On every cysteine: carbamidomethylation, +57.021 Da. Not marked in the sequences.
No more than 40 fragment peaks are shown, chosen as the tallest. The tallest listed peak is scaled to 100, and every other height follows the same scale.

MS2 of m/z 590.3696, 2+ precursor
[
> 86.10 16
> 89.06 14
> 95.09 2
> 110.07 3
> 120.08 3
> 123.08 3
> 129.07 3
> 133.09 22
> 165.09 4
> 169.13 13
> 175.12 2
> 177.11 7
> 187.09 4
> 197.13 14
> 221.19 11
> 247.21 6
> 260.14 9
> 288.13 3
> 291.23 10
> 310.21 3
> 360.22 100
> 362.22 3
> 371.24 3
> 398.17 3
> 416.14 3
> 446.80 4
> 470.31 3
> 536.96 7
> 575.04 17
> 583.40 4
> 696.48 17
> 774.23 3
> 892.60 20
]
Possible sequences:
#1 TWPVLIVPVR (0.90)
Mods: none | Matched intensity: 25% | Bonds covered: 6 of 9 | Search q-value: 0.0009 | Species: Frankia alni
Marked peaks: 892.60 y8, 696.48 y6, 86.10 imm(L/I), 260.14 a2, 583.40 y5, 446.80 y8^2+, 288.13 b2, 470.31 y4, 371.24 y3, 310.21 int. PVL, 175.12 y1

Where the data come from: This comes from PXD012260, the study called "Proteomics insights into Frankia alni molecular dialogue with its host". The biological source of the sample is Frankia alni ACN14a. The sample: strain: ACN14a. The proteins had been digested by trypsin. Tandem mass spectra were obtained on Q Exactive.